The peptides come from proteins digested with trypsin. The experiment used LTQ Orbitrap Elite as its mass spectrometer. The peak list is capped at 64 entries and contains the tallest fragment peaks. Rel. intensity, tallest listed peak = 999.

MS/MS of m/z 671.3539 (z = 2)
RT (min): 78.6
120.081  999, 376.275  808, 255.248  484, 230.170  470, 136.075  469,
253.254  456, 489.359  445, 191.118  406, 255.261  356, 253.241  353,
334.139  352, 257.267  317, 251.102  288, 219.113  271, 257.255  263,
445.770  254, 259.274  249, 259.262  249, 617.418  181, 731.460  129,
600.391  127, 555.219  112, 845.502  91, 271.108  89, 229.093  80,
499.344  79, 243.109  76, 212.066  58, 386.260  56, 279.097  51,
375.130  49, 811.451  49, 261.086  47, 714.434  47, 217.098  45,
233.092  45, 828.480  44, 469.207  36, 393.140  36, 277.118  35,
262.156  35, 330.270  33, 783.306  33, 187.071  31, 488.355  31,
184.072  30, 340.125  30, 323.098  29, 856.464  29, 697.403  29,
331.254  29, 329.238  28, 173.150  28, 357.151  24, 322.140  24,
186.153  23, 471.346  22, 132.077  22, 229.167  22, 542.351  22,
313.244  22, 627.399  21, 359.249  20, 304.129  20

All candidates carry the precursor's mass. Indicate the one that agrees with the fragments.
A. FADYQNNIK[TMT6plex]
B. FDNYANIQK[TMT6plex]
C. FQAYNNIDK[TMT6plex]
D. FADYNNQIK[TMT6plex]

D - FADYNNQIK[TMT6plex]. Series b and y, matched ions: 5 for A, 3 for B, 1 for C and 7 for D.

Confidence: confident
Ion assignments: imm(F) = 120.081 | imm(Y) = 136.075 | internal-AD = 187.071 | a2 = 191.118 | b2 = 219.113 | internal-NN = 229.093 | intact tag = 230.170 | internal-NQ = 243.109 | internal-DY-CO = 251.102 | internal-DY = 279.097 | b3 = 334.139 | internal-NNQ = 357.151 | y1-NH3 = 359.249 | y1 = 376.275 | internal-DYN = 393.140 | y2-H2O = 471.346 | y2 = 489.359 | y3-NH3 = 600.391 | y3 = 617.418 | y4-NH3 = 714.434 | y4 = 731.460 | y5-NH3 = 828.480 | y5 = 845.502